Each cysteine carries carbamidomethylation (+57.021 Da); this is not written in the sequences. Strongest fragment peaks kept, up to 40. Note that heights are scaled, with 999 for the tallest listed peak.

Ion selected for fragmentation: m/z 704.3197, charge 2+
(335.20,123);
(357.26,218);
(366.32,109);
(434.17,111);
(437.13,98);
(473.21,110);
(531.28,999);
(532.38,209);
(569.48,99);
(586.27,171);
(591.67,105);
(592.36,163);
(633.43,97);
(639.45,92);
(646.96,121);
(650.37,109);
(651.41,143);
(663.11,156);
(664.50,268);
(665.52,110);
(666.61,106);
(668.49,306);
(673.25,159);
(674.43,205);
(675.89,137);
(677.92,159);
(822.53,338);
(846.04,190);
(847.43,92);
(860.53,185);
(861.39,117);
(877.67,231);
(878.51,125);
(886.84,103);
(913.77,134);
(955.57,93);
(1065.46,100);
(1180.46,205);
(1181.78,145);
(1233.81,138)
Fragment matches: 335.20 y2 +CR; 434.17 y3 +V; 531.28 y4 +P; 822.53 y6 +QY; 1065.46 y8 +NE; 1180.46 y9 +D; 586.27 b5; 860.53 b7-NH3; 532.38 y4 13C; 861.39 b7-NH3 13C
Candidates, best first:
1) NIDNEQYPVCR [0.99]
Theoretical neutral mass: 1406.6249 Da | Precursor error: -0.0 ppm | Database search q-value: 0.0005 | Protein: Spondin-1 (SPON1, Q9W770) | Precursor neutral mass: 1406.625 Da

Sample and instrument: Sample source (organism): Gallus gallus. Experimental condition: strain: Lohmann Tradition laying hens; material: egg vitelline membrane; time: 0 days (freshly laid); treatment: none (freshly laid). The enzyme used for digestion was trypsin. Instrument used: LTQ Orbitrap Velos. The fragment scans are low resolution (about ±0.5 m/z).